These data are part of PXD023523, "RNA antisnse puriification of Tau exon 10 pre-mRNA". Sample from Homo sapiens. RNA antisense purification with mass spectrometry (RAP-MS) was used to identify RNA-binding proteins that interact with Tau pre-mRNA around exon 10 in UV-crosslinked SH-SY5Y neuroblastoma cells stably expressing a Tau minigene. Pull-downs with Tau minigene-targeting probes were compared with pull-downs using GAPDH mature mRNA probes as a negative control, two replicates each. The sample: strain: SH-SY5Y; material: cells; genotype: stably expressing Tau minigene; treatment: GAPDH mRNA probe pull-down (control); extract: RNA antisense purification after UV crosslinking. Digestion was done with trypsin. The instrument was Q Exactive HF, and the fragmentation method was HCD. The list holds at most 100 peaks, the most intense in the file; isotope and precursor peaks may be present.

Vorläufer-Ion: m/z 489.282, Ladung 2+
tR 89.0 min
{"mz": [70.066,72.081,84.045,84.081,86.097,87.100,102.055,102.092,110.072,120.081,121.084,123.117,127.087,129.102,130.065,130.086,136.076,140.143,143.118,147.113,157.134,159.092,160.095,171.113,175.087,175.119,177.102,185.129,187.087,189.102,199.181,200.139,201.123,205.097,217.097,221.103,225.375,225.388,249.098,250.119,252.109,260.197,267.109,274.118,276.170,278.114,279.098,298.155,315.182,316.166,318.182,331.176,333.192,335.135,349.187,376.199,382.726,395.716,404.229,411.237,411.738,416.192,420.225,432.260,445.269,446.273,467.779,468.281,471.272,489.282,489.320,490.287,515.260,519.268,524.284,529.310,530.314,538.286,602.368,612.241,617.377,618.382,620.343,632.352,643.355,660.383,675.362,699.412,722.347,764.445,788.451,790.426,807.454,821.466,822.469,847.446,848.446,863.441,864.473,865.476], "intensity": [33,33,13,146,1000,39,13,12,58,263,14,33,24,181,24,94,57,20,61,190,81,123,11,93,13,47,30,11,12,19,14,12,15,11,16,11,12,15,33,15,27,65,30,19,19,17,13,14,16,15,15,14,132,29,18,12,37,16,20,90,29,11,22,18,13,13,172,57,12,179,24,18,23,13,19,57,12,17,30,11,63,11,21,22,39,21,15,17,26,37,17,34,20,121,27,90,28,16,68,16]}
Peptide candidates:
#1 LGFK[Carbamyl]GVWK (0.90)
PTMs: carbamylation on K4; Molecular formula: C48H72N12O10; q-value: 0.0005; Protein: Solute carrier family 25 member 3 (SLC25A3, Q00325); Protein's organism: Homo sapiens; Precursor neutral mass: 976.549 Da; Residues the ladder does not order: K4-G5
Interpreted peaks:
147.113: y1
333.192: y2
432.260: y3
660.383: y5
807.454: y6
404.229: y6^2
864.473: y7
171.113: b2
318.182: b3
129.102: y1-H2O
130.086: y1-NH3
315.182: y2-H2O
316.166: y2-NH3
643.355: y5-NH3
790.426: y6-NH3
395.716: y6-NH3^2
847.446: y7-NH3
471.272: b4-H2O
143.118: a2
489.282: p^2
177.102: internal GF-CO
205.097: internal GF
376.199: internal GFK[Carbamyl]
72.081: imm. V
84.081: imm. K-NH3
86.097: imm. L/I
120.081: imm. F
159.092: imm. W
87.100: imm. L/I iso1
121.084: imm. F iso1
160.095: imm. W iso1
848.446: y7-NH3 iso1
865.476: y7 iso1